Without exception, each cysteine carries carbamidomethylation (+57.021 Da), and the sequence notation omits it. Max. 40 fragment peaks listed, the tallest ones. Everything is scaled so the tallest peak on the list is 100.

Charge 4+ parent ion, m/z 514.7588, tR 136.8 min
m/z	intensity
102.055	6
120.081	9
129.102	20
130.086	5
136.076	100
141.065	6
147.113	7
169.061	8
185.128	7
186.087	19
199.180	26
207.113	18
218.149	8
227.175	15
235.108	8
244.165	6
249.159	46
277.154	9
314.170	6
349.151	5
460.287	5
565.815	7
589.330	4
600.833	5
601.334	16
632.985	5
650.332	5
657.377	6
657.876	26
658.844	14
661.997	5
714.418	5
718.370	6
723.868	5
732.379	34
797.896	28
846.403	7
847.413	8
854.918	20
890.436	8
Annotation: 147.113 is y1; 218.149 is y2; 460.287 is y4; 589.330 is y5; 718.370 is y6; 847.413 is y7; 658.844 is y11++; 732.379 is y12++; 797.896 is y13++; 854.918 is y14++; 890.436 is y15++; 277.154 is b2; 129.102 is y1-H2O; 130.086 is y1-NH3; 650.332 is y11-NH3++; 723.868 is y12-NH3++; 846.403 is y14-NH3++; 249.159 is a2; 185.128 is internal LA; 186.087 is internal AN; 207.113 is internal YA-CO; 235.108 is internal YA; 314.170 is internal LAE; 349.151 is internal YAN; 102.055 is immonium E; 120.081 is immonium F; 136.076 is immonium Y
ID: LYANMFERLAEEENKAK (confident)
Mods: none | Chemical formula: C90H142N24O29S | Mass error: -1.7 ppm | Share of listed intensity explained: 75% | Backbone bonds with an ion: 11 of 16 | Source protein: Peptidyl-prolyl cis-trans isomerase FKBP4 (FKBP4, Q02790) | Species: Homo sapiens | Precursor neutral mass: 2055.006 Da | Order not shown by the fragments: L1-Y2, E7-A10, N14-K15

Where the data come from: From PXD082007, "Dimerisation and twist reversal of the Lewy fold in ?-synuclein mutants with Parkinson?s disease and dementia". Source organism: Homo sapiens. Protease used: trypsin. These are HCD spectra.